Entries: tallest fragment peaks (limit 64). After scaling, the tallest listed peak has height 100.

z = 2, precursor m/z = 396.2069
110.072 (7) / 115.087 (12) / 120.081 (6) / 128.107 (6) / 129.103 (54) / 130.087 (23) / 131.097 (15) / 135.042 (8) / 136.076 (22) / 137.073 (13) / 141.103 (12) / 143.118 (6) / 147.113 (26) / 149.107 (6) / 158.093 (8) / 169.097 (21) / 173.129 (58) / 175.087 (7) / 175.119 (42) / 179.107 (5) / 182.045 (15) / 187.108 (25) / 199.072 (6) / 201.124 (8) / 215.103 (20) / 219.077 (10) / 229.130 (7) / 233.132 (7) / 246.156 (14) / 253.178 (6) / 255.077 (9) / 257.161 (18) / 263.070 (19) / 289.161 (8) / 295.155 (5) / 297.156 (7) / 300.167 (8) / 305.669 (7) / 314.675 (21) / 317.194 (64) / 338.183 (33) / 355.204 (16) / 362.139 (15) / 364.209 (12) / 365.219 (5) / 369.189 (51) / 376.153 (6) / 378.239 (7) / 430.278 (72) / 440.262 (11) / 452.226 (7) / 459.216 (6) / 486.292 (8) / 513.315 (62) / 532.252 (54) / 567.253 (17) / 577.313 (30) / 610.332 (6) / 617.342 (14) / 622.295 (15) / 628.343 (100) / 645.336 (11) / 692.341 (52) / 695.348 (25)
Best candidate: VDM[Oxidation]IAAR - 0.99
Mods: oxidation on M3 | Elemental formula: C32H58N10O11S | Theoretical neutral mass: 790.4007 Da | Bonds covered: 6 of 6 | Residues the ladder does not order: none
Assignments:
mz,ion
158.093,y1-NH3+
175.119,y1+
187.108,a2+
215.103,b2+
229.130,y2-NH3+
246.156,y2+
257.161,y5-CH4SO++
289.161,y5++
300.167,y3-NH3+
317.194,y3+
362.139,b3+
364.209,precursor-CH4SO++
376.153,internal-DM[Oxidation]I
430.278,y4+
513.315,y5-CH4SO+
577.313,y5+
628.343,y6-CH4SO+
692.341,y6+

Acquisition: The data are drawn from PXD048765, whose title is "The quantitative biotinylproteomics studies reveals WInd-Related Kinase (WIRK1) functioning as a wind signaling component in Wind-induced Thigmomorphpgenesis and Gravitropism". Sampled organism(s): Arabidopsis thaliana. Sample details: material: aerial parts; treatment: wind 4 m/s for 5 min; genotype: MKK1-TurboID transgenic. The spectra were recorded on Orbitrap Fusion Lumos.